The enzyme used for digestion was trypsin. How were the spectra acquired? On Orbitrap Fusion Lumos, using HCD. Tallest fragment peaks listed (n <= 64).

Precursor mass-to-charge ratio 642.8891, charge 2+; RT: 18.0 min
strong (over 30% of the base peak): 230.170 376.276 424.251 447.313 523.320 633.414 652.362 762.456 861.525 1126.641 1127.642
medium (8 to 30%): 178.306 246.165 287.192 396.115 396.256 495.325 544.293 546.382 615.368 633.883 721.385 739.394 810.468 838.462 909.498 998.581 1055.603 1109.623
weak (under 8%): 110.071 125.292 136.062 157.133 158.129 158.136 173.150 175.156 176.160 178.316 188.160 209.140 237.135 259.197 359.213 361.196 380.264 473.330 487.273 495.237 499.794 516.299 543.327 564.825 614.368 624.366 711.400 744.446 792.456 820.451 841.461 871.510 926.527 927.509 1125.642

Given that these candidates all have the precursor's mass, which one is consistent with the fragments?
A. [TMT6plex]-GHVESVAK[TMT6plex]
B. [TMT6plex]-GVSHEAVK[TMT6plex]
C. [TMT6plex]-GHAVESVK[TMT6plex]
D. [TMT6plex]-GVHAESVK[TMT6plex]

A, sequence [TMT6plex]-GHVESVAK[TMT6plex]. Matched b and y ions per candidate: 15 for A, 7 for B, 7 for C and 7 for D.

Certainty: 99%
Peaks accounted for: {"imm(H)": 110.071, "int(HV-CO)": 209.140, "whole tag": 230.170, "int(HV)": 237.135, "a1+": 259.197, "b1+": 287.192, "b5-H2O++": 361.196, "y1+": 376.276, "a2+": 396.256, "b2+": 424.251, "y2+": 447.313, "a3+": 495.325, "y7++": 499.794, "b3+": 523.320, "y3+": 546.382, "a4+": 624.366, "y4+": 633.414, "precursor-H2O++": 633.883, "b4+": 652.362, "a5+": 711.400, "b5-H2O+": 721.385, "b5+": 739.394, "y5-H2O+": 744.446, "y5+": 762.456, "a6+": 810.468, "b6-H2O+": 820.451, "b6+": 838.462, "y6+": 861.525, "b7+": 909.498, "y7+": 998.581}